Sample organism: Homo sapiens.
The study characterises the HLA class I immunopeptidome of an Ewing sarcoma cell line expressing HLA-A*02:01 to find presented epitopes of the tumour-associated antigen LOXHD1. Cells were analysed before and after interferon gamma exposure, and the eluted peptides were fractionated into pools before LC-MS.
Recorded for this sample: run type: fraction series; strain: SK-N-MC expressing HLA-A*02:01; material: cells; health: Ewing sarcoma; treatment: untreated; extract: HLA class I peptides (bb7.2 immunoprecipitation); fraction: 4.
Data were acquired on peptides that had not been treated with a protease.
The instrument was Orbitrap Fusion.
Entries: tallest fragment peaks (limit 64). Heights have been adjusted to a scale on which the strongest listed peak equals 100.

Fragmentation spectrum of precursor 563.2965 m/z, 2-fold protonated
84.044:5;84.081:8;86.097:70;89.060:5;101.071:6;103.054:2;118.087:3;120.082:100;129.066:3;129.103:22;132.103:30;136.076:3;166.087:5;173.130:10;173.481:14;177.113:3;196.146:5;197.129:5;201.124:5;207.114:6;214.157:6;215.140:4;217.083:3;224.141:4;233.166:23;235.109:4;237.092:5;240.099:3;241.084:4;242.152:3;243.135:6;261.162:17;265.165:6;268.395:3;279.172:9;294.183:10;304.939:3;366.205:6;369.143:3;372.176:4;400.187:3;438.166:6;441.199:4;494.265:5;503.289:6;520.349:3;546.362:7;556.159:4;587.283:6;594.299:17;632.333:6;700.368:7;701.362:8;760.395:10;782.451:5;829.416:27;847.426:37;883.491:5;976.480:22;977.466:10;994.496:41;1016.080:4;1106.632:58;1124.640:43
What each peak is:
* 132.103 = y(1) +L
* 279.172 = y(2) +F
* 366.205 = y(3) +S
* 494.265 = y(4) +Q
* 261.162 = b(2) +FI
* 503.289 = b(4) +IE
* 632.333 = b(5) +E
* 760.395 = b(6) +Q
* 847.426 = b(7) +S
* 994.496 = b(8) +F
* 829.416 = b(7)-H2O
* 976.480 = b(8)-H2O
* 977.466 = b(8)-NH3
* 233.166 = a(2)
* 207.114 = int. SF-CO
* 215.140 = int. IE-CO
* 235.109 = int. SF
* 243.135 = int. IE
* 372.176 = int. IEE
* 84.044 = immonium E-H2O
* 86.097 = immonium L/I
* 101.071 = immonium Q
* 120.082 = immonium F
Putative peptide: FIIEEQSFL
P(correct): 99%
Mass error: +2.7 ppm
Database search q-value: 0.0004
Protein: M-phase phosphoprotein 6 (MPHOSPH6, Q99547)
Measured neutral mass: 1124.578 Da
Residues whose order the peaks leave open: F1-I2, I3-E4